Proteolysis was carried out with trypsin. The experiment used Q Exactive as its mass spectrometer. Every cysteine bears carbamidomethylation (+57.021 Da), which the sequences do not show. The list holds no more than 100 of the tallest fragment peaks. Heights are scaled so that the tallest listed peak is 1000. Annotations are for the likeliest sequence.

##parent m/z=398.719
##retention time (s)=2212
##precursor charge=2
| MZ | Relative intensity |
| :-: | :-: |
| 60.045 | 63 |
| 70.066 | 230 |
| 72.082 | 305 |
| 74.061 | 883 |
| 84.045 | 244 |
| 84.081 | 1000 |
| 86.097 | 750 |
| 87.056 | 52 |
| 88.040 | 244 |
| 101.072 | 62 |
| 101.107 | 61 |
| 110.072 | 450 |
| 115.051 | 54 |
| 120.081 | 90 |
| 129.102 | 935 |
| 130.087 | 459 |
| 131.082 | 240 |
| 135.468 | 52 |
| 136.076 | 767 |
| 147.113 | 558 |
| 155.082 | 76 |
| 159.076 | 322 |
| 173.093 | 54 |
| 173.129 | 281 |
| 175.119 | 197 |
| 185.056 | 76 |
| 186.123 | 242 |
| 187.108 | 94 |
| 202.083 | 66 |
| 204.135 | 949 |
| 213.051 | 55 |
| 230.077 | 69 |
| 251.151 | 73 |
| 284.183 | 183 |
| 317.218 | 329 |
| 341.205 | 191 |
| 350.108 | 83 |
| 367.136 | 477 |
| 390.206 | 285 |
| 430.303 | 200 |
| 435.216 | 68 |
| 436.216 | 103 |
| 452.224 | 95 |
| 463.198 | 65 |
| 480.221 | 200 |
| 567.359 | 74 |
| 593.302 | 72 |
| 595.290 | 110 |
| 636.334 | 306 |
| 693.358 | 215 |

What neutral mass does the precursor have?
A neutral mass of 795.423 Da follows from (m/z − 1.00728) × 2.

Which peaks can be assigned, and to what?
m/z 147.11: y1
m/z 204.14: y2
m/z 317.22: y3
m/z 430.30: y4
m/z 567.36: y5
m/z 284.18: y5^2
m/z 341.21: y6^2
m/z 230.08: b2
m/z 367.14: b3
m/z 480.22: b4
m/z 593.30: b5
m/z 129.10: y1-H2O
m/z 130.09: y1-NH3
m/z 186.12: y2-H2O
m/z 187.11: y2-NH3
m/z 213.05: b2-NH3
m/z 350.11: b3-NH3
m/z 463.20: b4-NH3
m/z 88.04: a1
m/z 202.08: a2
m/z 452.22: a4
m/z 390.21: prec-NH3^2
m/z 251.15: internal HL
m/z 84.08: K-NH3 immonium
m/z 86.10: L/I immonium
m/z 87.06: N immonium
m/z 101.11: K immonium
m/z 110.07: H immonium

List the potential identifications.
DNHLLGK, 99%